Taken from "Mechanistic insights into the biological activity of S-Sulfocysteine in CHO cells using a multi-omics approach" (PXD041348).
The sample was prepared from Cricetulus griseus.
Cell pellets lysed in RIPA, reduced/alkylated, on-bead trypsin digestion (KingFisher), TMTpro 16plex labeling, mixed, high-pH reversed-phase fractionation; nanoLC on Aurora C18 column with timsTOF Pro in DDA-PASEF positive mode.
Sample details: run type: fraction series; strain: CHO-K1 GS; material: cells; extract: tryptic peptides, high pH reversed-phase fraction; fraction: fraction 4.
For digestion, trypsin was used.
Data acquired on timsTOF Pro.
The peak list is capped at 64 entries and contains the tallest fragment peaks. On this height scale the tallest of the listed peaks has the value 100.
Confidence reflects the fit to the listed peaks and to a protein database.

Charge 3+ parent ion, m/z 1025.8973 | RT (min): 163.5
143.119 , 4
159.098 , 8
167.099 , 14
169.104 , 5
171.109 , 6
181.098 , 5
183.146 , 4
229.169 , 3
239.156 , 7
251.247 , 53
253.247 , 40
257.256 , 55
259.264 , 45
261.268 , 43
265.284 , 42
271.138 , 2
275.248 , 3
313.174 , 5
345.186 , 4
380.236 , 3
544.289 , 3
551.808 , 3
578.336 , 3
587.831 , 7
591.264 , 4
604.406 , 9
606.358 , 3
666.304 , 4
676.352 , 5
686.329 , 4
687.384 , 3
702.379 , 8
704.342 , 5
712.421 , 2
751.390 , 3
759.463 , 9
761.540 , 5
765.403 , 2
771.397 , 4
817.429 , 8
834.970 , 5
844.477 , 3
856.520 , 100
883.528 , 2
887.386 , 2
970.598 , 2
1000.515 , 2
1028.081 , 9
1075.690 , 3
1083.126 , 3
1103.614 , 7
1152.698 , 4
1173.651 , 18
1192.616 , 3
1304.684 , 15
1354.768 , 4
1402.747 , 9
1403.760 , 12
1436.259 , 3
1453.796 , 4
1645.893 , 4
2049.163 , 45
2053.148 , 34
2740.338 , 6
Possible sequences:
#1 (tmtpro)-VISPTGNEAMVPSVC(cam)FLIPPPNK(tmtpro) [high]
Theoretical neutral mass: 3074.6794 Da | Intensity explained: 23% | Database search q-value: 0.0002 | Measured neutral mass: 3074.670 Da
Assignments:
| m/z | ion |
|---|---|
| 759.463 | y4 |
| 380.236 | y4++ |
| 856.520 | y5 +P |
| 604.406 | b3 +(tmtpro)-VIS |
| 1173.651 | b9 |
| 1304.684 | b10 +M |
| 1403.760 | b11 +V |
| 591.264 | int PSVC(cam)F |
| 704.342 | int PSVC(cam)FL |